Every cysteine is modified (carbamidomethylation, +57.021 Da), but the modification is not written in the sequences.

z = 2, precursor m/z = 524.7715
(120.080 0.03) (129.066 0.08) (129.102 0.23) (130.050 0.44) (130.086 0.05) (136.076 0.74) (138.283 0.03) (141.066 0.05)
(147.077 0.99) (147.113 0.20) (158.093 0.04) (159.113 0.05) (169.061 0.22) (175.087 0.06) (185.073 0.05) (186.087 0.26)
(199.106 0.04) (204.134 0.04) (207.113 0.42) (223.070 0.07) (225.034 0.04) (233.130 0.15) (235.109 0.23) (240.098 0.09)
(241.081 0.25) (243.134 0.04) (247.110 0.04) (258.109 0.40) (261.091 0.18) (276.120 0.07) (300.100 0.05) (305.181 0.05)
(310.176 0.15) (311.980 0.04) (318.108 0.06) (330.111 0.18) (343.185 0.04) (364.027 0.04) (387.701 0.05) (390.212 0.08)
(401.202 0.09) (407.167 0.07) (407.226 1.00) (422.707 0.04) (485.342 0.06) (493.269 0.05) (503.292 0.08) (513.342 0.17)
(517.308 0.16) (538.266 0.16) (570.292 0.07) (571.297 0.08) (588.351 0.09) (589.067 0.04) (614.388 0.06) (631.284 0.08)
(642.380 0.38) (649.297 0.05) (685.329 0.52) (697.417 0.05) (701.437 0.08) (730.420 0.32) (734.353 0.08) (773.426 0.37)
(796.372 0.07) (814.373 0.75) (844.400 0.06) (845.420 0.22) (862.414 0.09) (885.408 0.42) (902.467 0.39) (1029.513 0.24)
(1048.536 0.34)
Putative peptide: KLSALEMEQ
P(correct): 99%
Also possible: -
Mods: none; Molecular formula: C44H77N11O16S; Mass error: +1.3 ppm; Intensity explained: 30%; Bonds covered: 5 of 8; Protein: Acetyl-CoA carboxylase isoform X1 (LOC113498903, A0A7E5W2N9); Residues: 2392-2400; Measured neutral mass: 1047.528 Da
Explained peaks: 129.066 is y1-H2O | 130.050 is y1-NH3 | 147.077 is y1 | 258.109 is y2-H2O | 276.120 is y2 | 401.202 is int. SALE | 407.167 is y3 | 513.342 is b5 | 614.388 is a6 | 631.284 is y5-H2O | 642.380 is b6 | 649.297 is y5 | 773.426 is b7 | 902.467 is b8 | 1048.536 is precursor

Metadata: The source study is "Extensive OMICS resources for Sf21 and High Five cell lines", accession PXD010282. Organisms in this study: Spodoptera frugiperda and Trichoplusia ni. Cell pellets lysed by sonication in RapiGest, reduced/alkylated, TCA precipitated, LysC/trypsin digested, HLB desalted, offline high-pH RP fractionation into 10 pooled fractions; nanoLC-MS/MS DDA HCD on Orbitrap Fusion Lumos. Sample details: strain: High Five; material: cells; extract: tryptic peptides, high pH reversed-phase prefractionated; method: MaxQuant Andromeda peak list, HCD FTMS. enzyme=trypsin. These are deconvoluted peaks, so an ion of higher charge, the precursor included, can appear at its 1+ m/z.